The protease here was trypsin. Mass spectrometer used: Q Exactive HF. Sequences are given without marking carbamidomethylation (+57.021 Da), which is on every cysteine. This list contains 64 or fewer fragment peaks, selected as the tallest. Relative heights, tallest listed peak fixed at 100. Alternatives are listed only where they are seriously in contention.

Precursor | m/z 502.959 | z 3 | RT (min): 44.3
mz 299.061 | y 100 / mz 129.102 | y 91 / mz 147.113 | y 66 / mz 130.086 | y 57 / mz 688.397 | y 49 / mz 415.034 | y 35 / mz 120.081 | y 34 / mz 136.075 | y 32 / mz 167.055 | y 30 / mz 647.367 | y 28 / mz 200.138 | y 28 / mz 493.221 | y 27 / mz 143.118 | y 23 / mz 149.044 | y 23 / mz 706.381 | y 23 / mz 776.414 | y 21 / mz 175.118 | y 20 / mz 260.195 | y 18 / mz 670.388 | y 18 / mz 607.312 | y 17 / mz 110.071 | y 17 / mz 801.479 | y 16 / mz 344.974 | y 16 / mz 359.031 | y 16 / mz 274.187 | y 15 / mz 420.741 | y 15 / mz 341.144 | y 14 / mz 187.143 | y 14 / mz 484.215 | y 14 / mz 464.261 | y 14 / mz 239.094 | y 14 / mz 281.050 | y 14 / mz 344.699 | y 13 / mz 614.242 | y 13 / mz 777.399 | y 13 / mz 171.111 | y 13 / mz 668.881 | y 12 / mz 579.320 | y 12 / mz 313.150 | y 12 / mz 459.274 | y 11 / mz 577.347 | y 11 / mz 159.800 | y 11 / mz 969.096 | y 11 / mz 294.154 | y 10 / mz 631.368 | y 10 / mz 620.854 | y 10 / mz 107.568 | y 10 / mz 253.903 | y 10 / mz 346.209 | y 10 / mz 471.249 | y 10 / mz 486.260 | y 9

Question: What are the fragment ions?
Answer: {"147.113": "y1", "631.368": "y6", "688.397": "y7", "344.699": "y7(2+)", "801.479": "y8", "668.881": "y13(2+)", "171.111": "b2", "464.261": "b5", "577.347": "b6", "706.381": "b7", "129.102": "y1-H2O", "130.086": "y1-NH3", "670.388": "y7-H2O", "143.118": "a2", "200.138": "a3", "294.154": "internal GHV", "110.071": "imm(H)"}

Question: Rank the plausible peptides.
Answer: VAGHVLEIGGVKAEK (confidence 99%)

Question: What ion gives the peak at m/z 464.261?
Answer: m/z 464.261 is b5: the first 5 residues (VAGHV), charge 1+.

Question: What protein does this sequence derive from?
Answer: Chorismate synthase (aroC, A0ABM5LY20), residues 159 to 173.